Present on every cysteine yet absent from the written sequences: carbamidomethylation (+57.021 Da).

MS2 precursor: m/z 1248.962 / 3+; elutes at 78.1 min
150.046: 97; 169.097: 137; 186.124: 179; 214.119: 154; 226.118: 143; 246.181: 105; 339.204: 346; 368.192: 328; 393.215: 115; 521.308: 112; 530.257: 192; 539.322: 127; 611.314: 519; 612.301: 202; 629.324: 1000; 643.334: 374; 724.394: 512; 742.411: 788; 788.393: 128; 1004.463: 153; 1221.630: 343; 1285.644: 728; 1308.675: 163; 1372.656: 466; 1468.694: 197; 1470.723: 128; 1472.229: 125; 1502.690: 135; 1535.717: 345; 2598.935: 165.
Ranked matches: {"NVTASGVIPQISLIM(ox)GPCAGGAVYSPALTDFTFM(ox)VK": 0.90}
Modified residues: oxidation on M15 and oxidation on M34 | Formula: C167H266N40O51S3 | Matched intensity: 83% | Bond coverage: 11 of 35 | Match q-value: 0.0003 | From protein: Propionyl-CoA carboxylase beta chain, mitochondrial (Pccb, Q99MN9) | Taxon: Mus musculus | Precursor neutral mass: 3743.864 Da
Ions assigned: 169.097 is int. PA, 186.124 is a2, 214.119 is b2, 226.118 is int. PQ, 246.181 is y2, 339.204 is int. IPQ, 368.192 is b4-H2O, 393.215 is y3, 530.257 is b6, 611.314 is b7-H2O, 612.301 is b7-NH3, 629.324 is b7, 643.334 is y11(2+), 724.394 is b8-H2O, 742.411 is b8, 788.393 is y6, 1004.463 is y8, 1285.644 is y11, 1308.675 is y12-CH4SO, 1372.656 is y12, 1535.717 is y13

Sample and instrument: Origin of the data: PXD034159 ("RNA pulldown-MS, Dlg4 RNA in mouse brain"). Taxon: Mus musculus. Proteolysis: trypsin. MS used: Q Exactive HF.